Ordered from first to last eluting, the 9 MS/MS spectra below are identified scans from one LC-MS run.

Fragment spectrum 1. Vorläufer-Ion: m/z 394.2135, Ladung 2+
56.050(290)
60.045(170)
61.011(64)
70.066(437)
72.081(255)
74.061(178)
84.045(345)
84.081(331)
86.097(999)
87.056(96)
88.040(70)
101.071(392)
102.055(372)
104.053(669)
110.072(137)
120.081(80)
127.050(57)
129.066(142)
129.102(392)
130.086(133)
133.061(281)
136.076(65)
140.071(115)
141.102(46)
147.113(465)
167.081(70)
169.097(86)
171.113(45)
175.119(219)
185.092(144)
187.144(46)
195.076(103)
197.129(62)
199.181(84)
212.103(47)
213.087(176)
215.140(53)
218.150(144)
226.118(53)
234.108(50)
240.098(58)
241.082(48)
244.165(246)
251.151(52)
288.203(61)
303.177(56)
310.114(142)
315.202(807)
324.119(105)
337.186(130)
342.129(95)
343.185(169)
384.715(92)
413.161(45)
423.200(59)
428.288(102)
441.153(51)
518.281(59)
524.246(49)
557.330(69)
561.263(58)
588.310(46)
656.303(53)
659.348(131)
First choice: ETELPAK (secure, 99%)
Modified residues: none | Organism: Bos taurus | Neutral mass: 786.412 Da
Fragment annotation:
m/z 70.07: immonium P
m/z 74.06: immonium T
m/z 84.05: immonium E-H2O
m/z 84.08: immonium K-NH3
m/z 86.10: immonium L/I
m/z 102.06: a1+
m/z 129.10: y1-H2O+
m/z 130.09: y1-NH3+
m/z 147.11: y1+
m/z 213.09: b2-H2O+
m/z 218.15: y2+
m/z 315.20: y3+
m/z 342.13: b3-H2O+
m/z 428.29: y4+
m/z 557.33: y5+

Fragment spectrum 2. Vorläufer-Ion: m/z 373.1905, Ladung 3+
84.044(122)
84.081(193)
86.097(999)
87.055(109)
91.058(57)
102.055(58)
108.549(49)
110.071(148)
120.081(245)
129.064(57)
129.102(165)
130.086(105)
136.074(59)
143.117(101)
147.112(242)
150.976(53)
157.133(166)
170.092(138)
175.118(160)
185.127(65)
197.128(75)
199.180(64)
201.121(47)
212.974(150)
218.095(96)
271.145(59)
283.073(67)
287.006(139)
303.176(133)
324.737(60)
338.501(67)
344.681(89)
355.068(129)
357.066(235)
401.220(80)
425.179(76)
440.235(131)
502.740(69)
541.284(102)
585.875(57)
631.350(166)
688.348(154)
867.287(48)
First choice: NMALFTHQR (secure, 99%)
Modified residues: none | Organism: Bos taurus | Neutral mass: 1116.550 Da
Fragment annotation:
m/z 84.04: immonium Q-NH3
m/z 86.10: immonium L/I
m/z 87.06: a1+
m/z 110.07: immonium H
m/z 120.08: immonium F
m/z 157.13: int. AL-CO
m/z 175.12: y1+
m/z 185.13: int. AL
m/z 218.10: a2+
m/z 271.15: y4++
m/z 303.18: y2+
m/z 344.68: y5++
m/z 401.22: y6++
m/z 440.24: y3+
m/z 541.28: y4+
m/z 688.35: y5+

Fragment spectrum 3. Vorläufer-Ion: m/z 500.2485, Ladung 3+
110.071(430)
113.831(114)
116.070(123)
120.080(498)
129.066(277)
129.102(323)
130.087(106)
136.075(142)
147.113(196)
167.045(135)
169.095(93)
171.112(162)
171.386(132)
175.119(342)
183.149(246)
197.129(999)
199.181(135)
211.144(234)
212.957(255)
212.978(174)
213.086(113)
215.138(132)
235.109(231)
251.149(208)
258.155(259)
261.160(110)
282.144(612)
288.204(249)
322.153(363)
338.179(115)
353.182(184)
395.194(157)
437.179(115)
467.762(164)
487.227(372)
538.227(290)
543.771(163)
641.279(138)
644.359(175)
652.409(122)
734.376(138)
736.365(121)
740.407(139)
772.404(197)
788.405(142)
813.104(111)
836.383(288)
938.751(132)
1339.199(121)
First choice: (-17.03)-QISTLHAQVTDM(+15.99)R (secure, 99%)
Modified residues: cyclisation to pyroglutamate on the N-terminus and oxidation on M12 | Neutral mass: 1497.724 Da
Fragment annotation:
m/z 110.07: immonium H
m/z 175.12: y1+
m/z 197.13: a2+
m/z 258.16: y2-CH4SO+
m/z 322.15: y2+
m/z 395.19: b4-H2O+
m/z 437.18: y3+
m/z 487.23: y8++
m/z 538.23: y4+
m/z 543.77: y9++
m/z 734.38: b7+
m/z 836.38: y7+

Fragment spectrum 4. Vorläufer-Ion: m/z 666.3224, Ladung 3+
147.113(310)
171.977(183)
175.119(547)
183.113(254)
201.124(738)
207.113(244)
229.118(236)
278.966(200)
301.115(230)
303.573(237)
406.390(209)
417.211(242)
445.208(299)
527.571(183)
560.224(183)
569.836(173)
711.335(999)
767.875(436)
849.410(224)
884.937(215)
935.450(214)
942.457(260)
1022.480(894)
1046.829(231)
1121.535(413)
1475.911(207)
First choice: EVAYLGNEVSDEEC(+71.04)LKK (secure, 99%)
Modified residues: propionamide on C14 | Organism: Bos taurus | Neutral mass: 1995.945 Da
Fragment annotation:
m/z 147.11: y1+
m/z 201.12: a2+
m/z 229.12: b2+
m/z 301.12: int. GNE
m/z 445.21: b4-H2O+
m/z 711.34: y12++
m/z 767.88: y13++
m/z 849.41: y14++
m/z 884.94: y15++
m/z 935.45: y7+
m/z 1022.48: y8+
m/z 1121.54: y9+

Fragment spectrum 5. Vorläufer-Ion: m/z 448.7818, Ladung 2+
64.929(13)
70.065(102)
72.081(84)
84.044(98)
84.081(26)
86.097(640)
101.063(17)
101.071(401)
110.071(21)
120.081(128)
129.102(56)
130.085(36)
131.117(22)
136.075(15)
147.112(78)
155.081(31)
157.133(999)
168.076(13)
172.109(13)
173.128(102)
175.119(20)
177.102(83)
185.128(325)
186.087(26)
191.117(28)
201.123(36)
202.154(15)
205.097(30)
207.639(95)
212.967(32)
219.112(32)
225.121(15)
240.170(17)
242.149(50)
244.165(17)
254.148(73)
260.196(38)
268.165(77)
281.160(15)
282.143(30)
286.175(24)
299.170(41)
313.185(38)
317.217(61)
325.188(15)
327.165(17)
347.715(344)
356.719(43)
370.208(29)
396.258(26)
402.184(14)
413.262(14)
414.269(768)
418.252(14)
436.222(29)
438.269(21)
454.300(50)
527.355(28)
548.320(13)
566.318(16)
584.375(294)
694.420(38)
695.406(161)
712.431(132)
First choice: ALQGIPGLK (secure, 99%)
Modified residues: none | Organism: Bos taurus | Neutral mass: 895.549 Da
Fragment annotation:
m/z 70.07: immonium P
m/z 84.04: immonium Q-NH3
m/z 84.08: immonium K-NH3
m/z 86.10: immonium L/I
m/z 101.07: immonium Q
m/z 129.10: y1-H2O+
m/z 130.09: y1-NH3+
m/z 147.11: y1+
m/z 155.08: int. PG
m/z 157.13: a2+
m/z 185.13: b2+
m/z 186.09: int. QG
m/z 207.64: y4++
m/z 242.15: int. LQ
m/z 260.20: y2+
m/z 268.17: int. GIP
m/z 299.17: int. LQG
m/z 313.19: b3+
m/z 317.22: y3+
m/z 325.19: int. GIPG
m/z 356.72: y7++
m/z 370.21: b4+
m/z 396.26: y4-H2O+
m/z 413.26: y8++
m/z 414.27: y4+
m/z 527.36: y5+
m/z 584.38: y6+
m/z 695.41: y7-NH3+
m/z 712.43: y7+

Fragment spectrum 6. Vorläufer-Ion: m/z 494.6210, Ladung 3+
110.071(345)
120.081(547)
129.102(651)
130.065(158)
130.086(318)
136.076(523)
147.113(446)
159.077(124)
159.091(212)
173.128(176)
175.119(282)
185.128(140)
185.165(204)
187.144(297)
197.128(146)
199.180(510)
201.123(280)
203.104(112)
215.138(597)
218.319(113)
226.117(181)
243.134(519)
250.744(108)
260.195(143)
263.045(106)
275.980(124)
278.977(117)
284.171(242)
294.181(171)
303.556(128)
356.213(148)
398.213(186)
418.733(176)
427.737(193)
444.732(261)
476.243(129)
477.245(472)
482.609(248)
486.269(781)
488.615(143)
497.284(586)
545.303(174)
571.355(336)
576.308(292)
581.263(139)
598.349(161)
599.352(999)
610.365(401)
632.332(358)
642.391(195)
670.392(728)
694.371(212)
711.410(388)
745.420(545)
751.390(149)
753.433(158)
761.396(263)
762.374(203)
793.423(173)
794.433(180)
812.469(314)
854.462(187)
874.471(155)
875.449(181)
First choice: RLESIATTLVNHK (secure, 99%)
Modified residues: none | Organism: Bos taurus | Neutral mass: 1480.841 Da
Fragment annotation:
m/z 110.07: immonium H
m/z 129.10: y1-H2O+
m/z 130.09: y1-NH3+
m/z 147.11: y1+
m/z 284.17: y2+
m/z 356.21: y6++
m/z 398.21: y3+
m/z 427.74: b8-H2O++
m/z 486.27: b4+
m/z 488.62: prec-H2O+++
m/z 497.28: y4+
m/z 571.36: a5+
m/z 599.35: b5+
m/z 610.37: y5+
m/z 642.39: a6+
m/z 670.39: b6+
m/z 711.41: y6+
m/z 753.43: b7-H2O+
m/z 812.47: y7+
m/z 854.46: b8-H2O+

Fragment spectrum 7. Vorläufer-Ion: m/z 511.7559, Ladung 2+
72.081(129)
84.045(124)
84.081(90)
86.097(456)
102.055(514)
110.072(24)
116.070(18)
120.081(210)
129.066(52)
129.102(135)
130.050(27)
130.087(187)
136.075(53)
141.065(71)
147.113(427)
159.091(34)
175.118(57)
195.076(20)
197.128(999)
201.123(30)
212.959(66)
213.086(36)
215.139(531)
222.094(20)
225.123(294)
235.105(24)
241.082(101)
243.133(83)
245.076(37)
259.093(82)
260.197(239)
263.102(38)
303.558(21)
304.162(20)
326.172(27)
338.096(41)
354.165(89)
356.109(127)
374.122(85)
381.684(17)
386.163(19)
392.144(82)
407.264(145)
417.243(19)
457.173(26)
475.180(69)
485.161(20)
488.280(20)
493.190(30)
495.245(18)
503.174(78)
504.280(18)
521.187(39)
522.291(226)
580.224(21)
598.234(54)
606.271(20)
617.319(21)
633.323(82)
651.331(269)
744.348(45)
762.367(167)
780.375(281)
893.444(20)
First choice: ELEEDFIK (secure, 99%)
Modified residues: none | Organism: Bos taurus | Neutral mass: 1021.497 Da
Fragment annotation:
m/z 84.05: immonium E-H2O
m/z 84.08: immonium K-NH3
m/z 86.10: immonium L/I
m/z 102.06: a1+
m/z 120.08: immonium F
m/z 129.10: y1-H2O+
m/z 130.09: y1-NH3+
m/z 147.11: y1+
m/z 215.14: a2+
m/z 225.12: b2-H2O+
m/z 235.11: int. DF-CO
m/z 241.08: int. EE-H2O
m/z 243.13: b2+
m/z 245.08: int. ED
m/z 259.09: int. EE
m/z 260.20: y2+
m/z 263.10: int. DF
m/z 326.17: y5++
m/z 354.17: b3-H2O+
m/z 356.11: int. EED-H2O
m/z 374.12: int. EED
m/z 381.68: y6-H2O++
m/z 392.14: int. EDF
m/z 407.26: y3+
m/z 504.28: y4-H2O+
m/z 521.19: int. EEDF
m/z 522.29: y4+
m/z 598.23: b5-H2O+
m/z 633.32: y5-H2O+
m/z 651.33: y5+
m/z 762.37: y6-H2O+
m/z 780.38: y6+

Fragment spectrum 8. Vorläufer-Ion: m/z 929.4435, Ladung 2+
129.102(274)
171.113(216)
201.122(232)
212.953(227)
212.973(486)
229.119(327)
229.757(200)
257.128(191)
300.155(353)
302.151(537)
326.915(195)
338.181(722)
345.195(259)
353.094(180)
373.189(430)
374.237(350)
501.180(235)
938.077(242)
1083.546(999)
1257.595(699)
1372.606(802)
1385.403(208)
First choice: GLMAIDC(+71.04)PYTGIVDYR (probable, 90%)
Modified residues: propionamide on C7 | Organism: Bos taurus | Neutral mass: 1856.872 Da
Fragment annotation:
m/z 171.11: b2+
m/z 201.12: int. ID-CO
m/z 229.12: int. ID
m/z 300.16: int. AID
m/z 302.15: b3+
m/z 338.18: y2+
m/z 345.20: a4+
m/z 373.19: b4+
m/z 1083.55: y9+
m/z 1257.60: y10+
m/z 1372.61: y11+

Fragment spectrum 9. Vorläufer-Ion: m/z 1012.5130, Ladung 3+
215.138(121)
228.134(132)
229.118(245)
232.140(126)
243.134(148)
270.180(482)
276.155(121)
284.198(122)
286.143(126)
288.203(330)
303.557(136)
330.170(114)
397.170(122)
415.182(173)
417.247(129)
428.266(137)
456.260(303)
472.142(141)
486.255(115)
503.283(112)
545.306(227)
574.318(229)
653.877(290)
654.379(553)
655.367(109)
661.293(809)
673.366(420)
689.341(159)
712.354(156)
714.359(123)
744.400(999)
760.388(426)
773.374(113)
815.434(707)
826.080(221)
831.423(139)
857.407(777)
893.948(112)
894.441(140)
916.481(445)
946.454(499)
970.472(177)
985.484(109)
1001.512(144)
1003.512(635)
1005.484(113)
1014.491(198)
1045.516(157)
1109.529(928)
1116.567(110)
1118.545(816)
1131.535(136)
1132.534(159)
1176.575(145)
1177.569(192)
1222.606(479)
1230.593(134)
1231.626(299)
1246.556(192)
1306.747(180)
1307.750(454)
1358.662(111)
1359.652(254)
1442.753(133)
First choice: GLVWPNGLTLDYEQNLIYWADANLEK (probable, 90%)
Modified residues: none | Organism: Bos taurus | Neutral mass: 3034.517 Da
Fragment annotation:
m/z 270.18: b3+
m/z 276.16: y2+
m/z 428.27: a4+
m/z 456.26: b4+
m/z 486.26: y4-NH3+
m/z 503.28: y4+
m/z 574.32: y5+
m/z 689.34: y6+
m/z 760.39: y7+
m/z 946.45: y8+
m/z 1109.53: y9+
m/z 1176.58: y20-NH3++
m/z 1222.61: y10+

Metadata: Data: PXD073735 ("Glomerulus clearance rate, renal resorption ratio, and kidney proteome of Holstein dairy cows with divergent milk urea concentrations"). Taxon: Bos taurus. Experimental condition: strain: German Holstein; material: kidney cortex and medulla; medium: total mixed ration, 15% crude protein. Protease for the digest: trypsin. Instrument | Q Exactive HF.